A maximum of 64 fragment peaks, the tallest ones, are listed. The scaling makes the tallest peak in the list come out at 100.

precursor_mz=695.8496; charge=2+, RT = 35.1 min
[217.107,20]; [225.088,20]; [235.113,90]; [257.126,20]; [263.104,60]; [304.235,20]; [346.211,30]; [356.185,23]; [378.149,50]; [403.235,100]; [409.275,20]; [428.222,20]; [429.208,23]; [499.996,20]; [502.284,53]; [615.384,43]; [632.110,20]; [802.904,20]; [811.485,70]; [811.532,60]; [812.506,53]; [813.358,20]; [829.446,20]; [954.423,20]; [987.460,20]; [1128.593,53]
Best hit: DFDSDPVLVGGAAK (fairly high)
Modifications: none
Chemical formula: C61H95N15O22
Intensity explained: 41%
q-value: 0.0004
Observed mass: 1389.685 Da
Fragment assignments:
235.113  a2
257.126  int GGAA
263.104  b2
346.211  y4
403.235  y5
615.384  y7
1128.593  y12

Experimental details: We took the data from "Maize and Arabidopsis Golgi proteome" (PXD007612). Species listed for the study: Arabidopsis thaliana and Zea mays. The study compares the proteomes of ER and Golgi membranes isolated by flotation centrifugation from etiolated maize coleoptiles and young Arabidopsis leaves, focusing on cell wall synthesis enzymes. Maize Golgi membranes were further separated by free-flow electrophoresis into fractions to examine how the proteins are distributed across them. The protease here was trypsin. The instrument was TripleTOF 5600.